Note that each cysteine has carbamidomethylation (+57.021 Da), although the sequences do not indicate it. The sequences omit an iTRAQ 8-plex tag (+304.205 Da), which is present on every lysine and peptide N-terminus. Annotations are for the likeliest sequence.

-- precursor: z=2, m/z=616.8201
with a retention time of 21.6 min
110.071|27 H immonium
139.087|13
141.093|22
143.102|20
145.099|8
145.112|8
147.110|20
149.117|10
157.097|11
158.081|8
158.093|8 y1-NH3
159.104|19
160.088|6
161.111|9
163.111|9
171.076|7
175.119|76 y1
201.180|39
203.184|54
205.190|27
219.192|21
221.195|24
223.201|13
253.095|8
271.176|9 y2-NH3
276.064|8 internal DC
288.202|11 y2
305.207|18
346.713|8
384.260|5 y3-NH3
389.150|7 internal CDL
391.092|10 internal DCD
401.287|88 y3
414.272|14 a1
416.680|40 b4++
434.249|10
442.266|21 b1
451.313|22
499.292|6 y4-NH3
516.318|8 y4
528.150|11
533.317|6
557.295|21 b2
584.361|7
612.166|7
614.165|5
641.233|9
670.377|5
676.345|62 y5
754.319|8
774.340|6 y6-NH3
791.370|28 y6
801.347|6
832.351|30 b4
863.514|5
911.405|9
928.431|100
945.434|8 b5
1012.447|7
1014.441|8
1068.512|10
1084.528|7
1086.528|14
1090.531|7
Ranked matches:
- HDCDLLR, confident, 99%
PTMs: only the fixed ones; Calculated monoisotopic mass: 1231.6286 Da; Cleavages seen: 6 of 6

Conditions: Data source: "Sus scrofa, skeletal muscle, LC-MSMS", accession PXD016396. The sample comes from Sus scrofa domesticus. The sample: run type: fraction series; strain: Duroc x Landrace x Large White crossbred; material: longissimus dorsi skeletal muscle; multiplexed diets: control (1.31% lysine), lysine deficiency (0.83% lysine), lysine rescue, pooled reference; fraction: 10. Protease: trypsin. The mass spectrometer used was Orbitrap Fusion, with HCD as the fragmentation method.